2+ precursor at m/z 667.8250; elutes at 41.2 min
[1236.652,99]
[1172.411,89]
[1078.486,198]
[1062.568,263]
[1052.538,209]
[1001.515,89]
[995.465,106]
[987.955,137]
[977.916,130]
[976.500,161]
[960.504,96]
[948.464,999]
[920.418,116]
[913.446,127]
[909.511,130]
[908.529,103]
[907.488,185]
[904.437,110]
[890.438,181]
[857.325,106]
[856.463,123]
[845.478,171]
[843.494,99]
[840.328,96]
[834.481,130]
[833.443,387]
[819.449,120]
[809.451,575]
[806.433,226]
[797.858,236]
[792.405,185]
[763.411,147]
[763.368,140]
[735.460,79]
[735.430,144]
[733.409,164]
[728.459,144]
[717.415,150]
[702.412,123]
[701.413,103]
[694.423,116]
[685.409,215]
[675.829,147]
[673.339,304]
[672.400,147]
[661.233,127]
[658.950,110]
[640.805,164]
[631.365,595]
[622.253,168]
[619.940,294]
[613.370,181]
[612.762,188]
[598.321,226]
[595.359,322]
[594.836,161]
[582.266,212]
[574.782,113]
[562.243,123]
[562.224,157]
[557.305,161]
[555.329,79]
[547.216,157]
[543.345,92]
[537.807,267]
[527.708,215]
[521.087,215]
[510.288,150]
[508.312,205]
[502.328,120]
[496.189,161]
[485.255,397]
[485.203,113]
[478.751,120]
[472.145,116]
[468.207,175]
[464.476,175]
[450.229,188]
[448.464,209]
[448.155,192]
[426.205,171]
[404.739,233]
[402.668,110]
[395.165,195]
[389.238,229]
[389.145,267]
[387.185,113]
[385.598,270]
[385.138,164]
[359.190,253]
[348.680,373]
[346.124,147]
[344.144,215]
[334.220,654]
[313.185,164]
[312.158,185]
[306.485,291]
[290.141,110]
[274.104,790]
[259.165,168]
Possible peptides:
* SADIDMAEILEK: 90%
Modifications: none | Chemical formula: C56H95N13O22S | Calculated mass: 1333.6435 Da | Intensity explained: 18% | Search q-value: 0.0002 | Species: Brucella abortus | Precursor neutral mass: 1333.635 Da
Peak labels:
mz,ion
274.104,b3
359.190,a4
387.185,b4
389.238,y3
502.328,y4
631.365,y5
702.412,y6
833.443,y7
948.464,y8

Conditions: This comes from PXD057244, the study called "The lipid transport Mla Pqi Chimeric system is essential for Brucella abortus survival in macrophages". The sample was sourced from Brucella abortus. Sample details: material: cell lysate; extract: Strep-tag affinity pull-down of MpcA (MagStrep XT beads). Cleavage enzyme: trypsin. Mass spectrometer used: timsTOF Pro.